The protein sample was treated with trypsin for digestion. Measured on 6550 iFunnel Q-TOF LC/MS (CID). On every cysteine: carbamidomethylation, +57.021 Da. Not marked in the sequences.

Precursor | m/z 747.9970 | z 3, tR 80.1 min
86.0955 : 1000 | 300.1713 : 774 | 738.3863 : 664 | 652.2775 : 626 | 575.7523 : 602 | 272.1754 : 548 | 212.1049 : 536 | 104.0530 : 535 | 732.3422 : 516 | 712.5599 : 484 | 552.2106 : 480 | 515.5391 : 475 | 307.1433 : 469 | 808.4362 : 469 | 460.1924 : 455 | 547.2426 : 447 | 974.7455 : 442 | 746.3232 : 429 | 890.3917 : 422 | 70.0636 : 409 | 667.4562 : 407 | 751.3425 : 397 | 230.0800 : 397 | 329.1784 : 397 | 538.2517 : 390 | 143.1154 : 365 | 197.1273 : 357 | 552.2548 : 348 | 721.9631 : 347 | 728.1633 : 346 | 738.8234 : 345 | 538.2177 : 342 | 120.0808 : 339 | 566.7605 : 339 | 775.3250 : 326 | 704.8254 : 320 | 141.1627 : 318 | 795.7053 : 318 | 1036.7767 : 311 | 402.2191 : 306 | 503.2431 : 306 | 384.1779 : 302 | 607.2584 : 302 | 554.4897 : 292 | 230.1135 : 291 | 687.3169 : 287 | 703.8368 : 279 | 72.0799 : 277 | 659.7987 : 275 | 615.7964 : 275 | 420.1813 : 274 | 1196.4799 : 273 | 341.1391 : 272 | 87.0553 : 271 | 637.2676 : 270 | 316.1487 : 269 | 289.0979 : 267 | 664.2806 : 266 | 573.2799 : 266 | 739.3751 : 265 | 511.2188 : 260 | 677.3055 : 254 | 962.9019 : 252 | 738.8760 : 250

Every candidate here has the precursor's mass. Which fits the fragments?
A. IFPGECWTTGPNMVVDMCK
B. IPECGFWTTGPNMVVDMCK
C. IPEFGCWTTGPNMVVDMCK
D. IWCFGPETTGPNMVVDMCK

Answer: D

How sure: 0.99
Peak annotations: 70.0636 imm(P), 72.0799 imm(V), 86.0955 imm(L/I), 87.0553 imm(N), 104.0530 imm(M), 120.0808 imm(F), 272.1754 a2, 300.1713 b2, 307.1433 y2, 460.1924 b3, 547.2426 y9²⁺, 566.7605 y10-H2O²⁺, 575.7523 y10²⁺, 607.2584 b4, 652.2775 y5, 664.2806 b5, 751.3425 y6, 890.3917 b7, 962.9019 y17-H2O²⁺